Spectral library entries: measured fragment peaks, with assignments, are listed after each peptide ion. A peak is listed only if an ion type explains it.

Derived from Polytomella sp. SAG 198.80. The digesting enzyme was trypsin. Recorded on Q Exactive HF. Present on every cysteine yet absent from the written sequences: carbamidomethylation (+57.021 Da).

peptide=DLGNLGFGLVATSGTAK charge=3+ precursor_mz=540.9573
120.0807 | 22 [imm(F)]; 129.1022 | 8 [y1-H2O]; 147.1129 | 4 [y1]; 201.1230 | 25 [a2]
229.1184 | 5 [b2]; 285.1547 | 6 [int LGN]; 358.2087 | 4 [y4-H2O]; 376.2226 | 4 [y4]
400.1805 | 8 [b4]; 463.2512 | 20 [y5]; 546.2938 | 9 [y6-H2O]; 553.2520 | 8 [b6-NH3]
564.2936 | 33 [y6]; 570.2853 | 11 [b6]; 635.3342 | 100 [y7]; 700.3386 | 15 [b7-NH3]
734.4028 | 27 [y8]; 757.3456 | 18 [b8-NH3]; 870.4260 | 16 [b9-NH3]
Conf.: 0.99

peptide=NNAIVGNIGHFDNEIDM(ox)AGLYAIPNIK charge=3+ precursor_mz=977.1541
212.0668 | 2 [b2-NH3]; 212.1024 | 6 [int PN]; 229.0927 | 15 [b2]; 260.1958 | 3 [y2]
263.0689 | 2 [int DM(ox)]; 272.1370 | 1 [a3]; 283.1028 | 4 [b3-NH3]; 300.1295 | 31 [b3]
325.1860 | 7 [int IPN]; 357.2141 | 2 [y3-NH3]; 374.2388 | 3 [y3]; 385.2170 | 1 [a4]
391.1275 | 1 [int DM(ox)AG]; 396.1847 | 3 [b4-NH3]; 405.2154 | 3 [int AGLY]; 413.2128 | 10 [b4]
454.2654 | 6 [y4-NH3]; 471.2913 | 100 [y4]; 495.2581 | 1 [b5-NH3]; 512.2806 | 2 [b5]
584.3749 | 13 [y5]; 655.4127 | 13 [y6]; 818.4799 | 28 [y7]; 931.5546 | 5 [y8]
988.5815 | 31 [y9]; 1059.6187 | 14 [y10]; 1495.6859 | 27 [b14]
Conf.: 0.99